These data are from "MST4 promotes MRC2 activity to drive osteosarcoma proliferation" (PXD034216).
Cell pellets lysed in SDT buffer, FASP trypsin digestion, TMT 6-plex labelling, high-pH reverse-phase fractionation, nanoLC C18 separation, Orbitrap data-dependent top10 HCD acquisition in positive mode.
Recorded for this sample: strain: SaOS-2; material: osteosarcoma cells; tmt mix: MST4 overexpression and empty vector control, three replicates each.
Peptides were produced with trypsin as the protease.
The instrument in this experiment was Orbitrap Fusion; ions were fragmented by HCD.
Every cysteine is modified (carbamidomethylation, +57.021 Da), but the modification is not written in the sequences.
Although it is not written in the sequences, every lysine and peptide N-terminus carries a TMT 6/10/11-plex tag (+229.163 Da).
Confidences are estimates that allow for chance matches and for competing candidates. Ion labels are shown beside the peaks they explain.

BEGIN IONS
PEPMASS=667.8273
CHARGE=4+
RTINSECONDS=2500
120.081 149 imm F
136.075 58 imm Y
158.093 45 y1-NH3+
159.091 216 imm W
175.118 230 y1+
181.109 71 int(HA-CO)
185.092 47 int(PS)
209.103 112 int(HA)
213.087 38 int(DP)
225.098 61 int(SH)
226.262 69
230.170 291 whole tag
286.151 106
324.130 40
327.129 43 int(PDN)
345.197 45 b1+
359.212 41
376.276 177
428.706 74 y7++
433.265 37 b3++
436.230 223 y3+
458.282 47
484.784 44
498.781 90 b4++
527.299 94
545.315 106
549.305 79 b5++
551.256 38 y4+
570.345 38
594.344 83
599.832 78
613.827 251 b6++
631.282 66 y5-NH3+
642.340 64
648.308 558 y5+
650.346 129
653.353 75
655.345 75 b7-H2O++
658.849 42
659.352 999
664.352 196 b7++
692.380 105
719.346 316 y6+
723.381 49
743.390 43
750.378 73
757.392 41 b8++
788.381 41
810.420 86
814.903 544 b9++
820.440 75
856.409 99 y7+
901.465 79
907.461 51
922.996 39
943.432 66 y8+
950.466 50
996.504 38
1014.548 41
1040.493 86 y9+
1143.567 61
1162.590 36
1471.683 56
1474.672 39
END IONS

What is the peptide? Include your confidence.
DKYMTETWDPSHAPDNFR (confidence 99%)

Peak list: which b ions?
b1, b3, b4, b5, b6, b7, b8 and b9.

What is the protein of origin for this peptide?
Solute carrier family 12 member 4 (SLC12A4, Q9UP95), residues 987 to 1004.

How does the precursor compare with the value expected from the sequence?
With a calculated m/z of 667.8271, the error comes to +0.3 ppm.

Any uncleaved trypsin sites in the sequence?
Yes, 1: after K2.